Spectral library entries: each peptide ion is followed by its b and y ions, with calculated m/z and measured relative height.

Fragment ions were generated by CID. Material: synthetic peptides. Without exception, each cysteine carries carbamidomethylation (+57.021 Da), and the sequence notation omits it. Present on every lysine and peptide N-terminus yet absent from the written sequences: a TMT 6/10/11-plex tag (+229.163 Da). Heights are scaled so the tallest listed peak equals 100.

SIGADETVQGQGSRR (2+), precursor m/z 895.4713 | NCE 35
317.202 | 3% b1
430.286 | 5% b2
475.274 | 1% y4
487.308 | 4% b3
558.345 | 5% b4
559.289 | 8% y10^2+
660.354 | 2% y6
673.372 | 100% b5
680.832 | 3% y13^2+
737.374 | 7% y14^2+
788.412 | 2% y7
802.414 | 15% b6
808.416 | 31% b14^2+
887.481 | 19% y8
903.462 | 2% b7
988.528 | 9% y9
1002.531 | 3% b8
1117.571 | 51% y10
1130.589 | 6% b9
1187.611 | 1% b10
1232.598 | 2% y11
1315.669 | 3% b11
1372.691 | 2% b12
1615.824 | 27% b14

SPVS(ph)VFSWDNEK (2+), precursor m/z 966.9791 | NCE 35
317.202 | 3% b1
376.276 | 7% y1
505.318 | 1% y2
513.323 | 2% b3
619.361 | 13% y3
734.388 | 6% y4
760.355 | 4% y10^2+
779.390 | 100% b5
808.882 | 4% y11^2+
920.468 | 7% y5
926.459 | 6% b6
1007.500 | 6% y6
1154.568 | 8% y7
1199.570 | 1% b8
1253.636 | 6% y8
1314.597 | 4% b9
1519.703 | 3% y10
1557.682 | 2% b11
1616.756 | 2% y11

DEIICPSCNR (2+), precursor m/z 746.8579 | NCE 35
289.162 | 2% y2
345.197 | 53% b1
449.193 | 5% y3
474.240 | 100% b2
510.242 | 4% y8^2+
536.225 | 7% y4
587.324 | 93% b3
633.277 | 75% y5
700.408 | 100% b4
793.308 | 77% y6
860.439 | 89% b5
906.392 | 77% y7
957.491 | 2% b6
1019.476 | 67% y8
1044.523 | 11% b7
1148.519 | 57% y9
1204.554 | 3% b8
1318.597 | 17% b9

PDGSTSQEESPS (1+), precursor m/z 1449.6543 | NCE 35
442.250 | 32% b2
499.271 | 1% b3
586.303 | 3% b4
687.351 | 10% b5
774.383 | 8% b6
902.442 | 24% b7
1008.412 | 2% y10
1031.484 | 34% b8
1160.527 | 84% b9
1247.559 | 100% b10
1344.612 | 10% b11

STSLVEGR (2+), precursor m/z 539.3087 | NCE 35
175.119 | 8% y1
230.629 | 15% y4^2+
232.140 | 100% y2
317.202 | 8% b1
361.183 | 4% y3
418.250 | 6% b2
460.251 | 5% y4
505.282 | 16% b3
573.336 | 4% y5
618.366 | 43% b4
660.367 | 7% y6
717.434 | 46% b5
761.415 | 10% y7
846.477 | 91% b6
903.498 | 12% b7

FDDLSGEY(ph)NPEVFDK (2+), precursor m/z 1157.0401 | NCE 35
376.276 | 61% y1
377.239 | 14% b1
491.303 | 18% y2
492.266 | 41% b2
539.293 | 3% y7^2+
607.292 | 100% b3
638.371 | 37% y3
660.807 | 2% y8^2+
720.377 | 29% b4
725.329 | 2% y9^2+
737.440 | 31% y4
797.355 | 3% y11^2+
807.409 | 35% b5
853.897 | 3% y12^2+
864.430 | 15% b6
866.482 | 9% y5
963.535 | 64% y6
968.924 | 7% y14^2+
993.473 | 33% b7
1077.578 | 52% y7
1236.502 | 16% b8
1320.607 | 23% y8
1350.545 | 47% b9
1447.598 | 4% b10
1449.650 | 6% y9
1506.672 | 30% y10
1576.641 | 24% b11
1593.703 | 25% y11
1675.709 | 23% b12
1706.788 | 38% y12
1821.815 | 25% y13
1822.777 | 21% b13
1936.841 | 9% y14
1937.804 | 47% b14

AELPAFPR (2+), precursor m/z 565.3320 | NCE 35
175.119 | 8% y1
272.172 | 17% y2
301.207 | 24% b1
419.240 | 6% y3
430.250 | 99% b2
490.277 | 4% y4
543.334 | 78% b3
587.330 | 66% y5
640.387 | 8% b4
700.414 | 92% y6
711.424 | 81% b5
829.457 | 36% y7
858.492 | 100% b6
955.545 | 9% b7

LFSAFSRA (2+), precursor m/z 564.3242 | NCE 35
246.156 | 1% y2
333.188 | 3% y3
343.254 | 31% b1
480.257 | 5% y4
490.323 | 19% b2
519.800 | 100% b7^2+
551.294 | 9% y5
577.355 | 10% b3
638.326 | 19% y6
648.392 | 42% b4
785.394 | 58% y7
795.460 | 43% b5
882.492 | 18% b6

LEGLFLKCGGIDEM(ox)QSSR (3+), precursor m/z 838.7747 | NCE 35
343.254 | 18% b1
472.297 | 9% b2
548.240 | 9% y10^2+
630.410 | 27% b7^2+
710.425 | 18% b8^2+
753.320 | 27% y6
767.447 | 18% b10^2+
789.471 | 27% b5
806.885 | 27% y12^2+
823.989 | 18% b11^2+
881.502 | 100% b12^2+
946.024 | 18% b13^2+
1086.535 | 9% y17^2+
1170.603 | 9% b17^2+

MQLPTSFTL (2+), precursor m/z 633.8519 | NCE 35
233.150 | 8% y2
380.218 | 1% y3
467.250 | 2% y4
489.269 | 2% b2
568.298 | 100% y5
602.353 | 19% b3
665.350 | 14% y6
778.435 | 1% y7
800.454 | 4% b5
887.486 | 6% b6
1034.554 | 21% b7

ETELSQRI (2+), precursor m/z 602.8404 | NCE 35
359.213 | 23% b1
460.260 | 8% b2
503.294 | 23% y4
537.293 | 100% b7^2+
616.378 | 46% y5
702.387 | 46% b4
789.419 | 23% b5
846.468 | 23% y7
917.478 | 15% b6

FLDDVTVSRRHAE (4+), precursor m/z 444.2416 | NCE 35
319.174 | 4% y8^3+
352.197 | 11% y9^3+
377.239 | 6% b1
378.199 | 6% y6^2+
390.539 | 7% y10^3+
427.733 | 15% y7^2+
428.881 | 15% y11^3+
466.576 | 3% y12^3+
473.603 | 1% b10^3+
478.257 | 100% y8^2+
490.323 | 13% b2
512.258 | 2% y4
519.290 | 4% b11^3+
527.791 | 15% y9^2+
542.969 | 4% b12^3+
585.305 | 17% y10^2+
605.350 | 6% b3
642.818 | 5% y11^2+
720.377 | 22% b4
819.445 | 1% b5